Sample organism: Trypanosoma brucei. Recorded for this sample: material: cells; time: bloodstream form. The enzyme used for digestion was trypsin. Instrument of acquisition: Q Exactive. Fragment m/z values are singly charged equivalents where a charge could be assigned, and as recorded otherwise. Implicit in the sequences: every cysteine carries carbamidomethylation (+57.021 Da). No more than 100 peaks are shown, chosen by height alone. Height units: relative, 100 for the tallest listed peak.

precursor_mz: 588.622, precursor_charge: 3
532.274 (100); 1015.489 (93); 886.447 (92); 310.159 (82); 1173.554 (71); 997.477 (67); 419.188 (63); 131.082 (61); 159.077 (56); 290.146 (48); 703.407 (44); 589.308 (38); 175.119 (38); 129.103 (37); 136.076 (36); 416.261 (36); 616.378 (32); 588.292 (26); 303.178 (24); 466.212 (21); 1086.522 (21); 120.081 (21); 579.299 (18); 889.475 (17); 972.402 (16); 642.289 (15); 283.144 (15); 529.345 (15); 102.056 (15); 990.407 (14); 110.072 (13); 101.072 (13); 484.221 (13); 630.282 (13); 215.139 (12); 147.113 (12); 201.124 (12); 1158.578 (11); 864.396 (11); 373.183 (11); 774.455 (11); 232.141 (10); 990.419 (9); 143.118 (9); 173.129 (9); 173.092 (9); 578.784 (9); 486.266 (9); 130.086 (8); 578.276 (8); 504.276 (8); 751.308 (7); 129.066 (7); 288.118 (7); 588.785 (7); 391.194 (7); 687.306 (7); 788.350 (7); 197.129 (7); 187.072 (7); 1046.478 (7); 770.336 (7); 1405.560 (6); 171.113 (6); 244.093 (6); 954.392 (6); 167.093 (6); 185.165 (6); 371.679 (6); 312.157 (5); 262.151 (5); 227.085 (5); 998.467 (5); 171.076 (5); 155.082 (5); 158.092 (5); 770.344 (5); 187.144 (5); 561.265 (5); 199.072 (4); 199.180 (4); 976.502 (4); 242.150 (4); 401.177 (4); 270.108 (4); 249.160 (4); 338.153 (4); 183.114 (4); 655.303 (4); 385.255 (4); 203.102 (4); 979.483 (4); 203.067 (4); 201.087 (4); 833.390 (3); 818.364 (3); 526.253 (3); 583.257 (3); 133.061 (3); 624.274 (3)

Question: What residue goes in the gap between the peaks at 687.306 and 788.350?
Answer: Delta = 101.044; match: threonine (T) (residue mass 101.048).

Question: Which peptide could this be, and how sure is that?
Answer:
1) QRETDGTSDASSLLAGR (firm)

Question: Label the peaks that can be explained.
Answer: 101.072 -> a1 | 102.056 -> E immonium | 158.092 -> y1-NH3 | 175.119 -> y1 | 232.141 -> y2 | 303.178 -> y3 | 416.261 -> y4 | 529.345 -> y5 | 616.378 -> y6 | 630.282 -> b5 | 687.306 -> b6 | 703.407 -> y7 | 770.344 -> b7-H2O | 774.455 -> y8 | 788.350 -> b7 | 889.475 -> y9 | 972.402 -> b9-H2O | 976.502 -> y10 | 990.407 -> b9

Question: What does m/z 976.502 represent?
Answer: The identity of the m/z 976.502 peak is y10: the last 10 residues (SDASSLLAGR), charge 1+.

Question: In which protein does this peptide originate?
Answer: Calcium-transporting ATPase (Tb08.29O4.320, Q57VN6), residues 1042 to 1058; it is shared, with other genes numbering 1.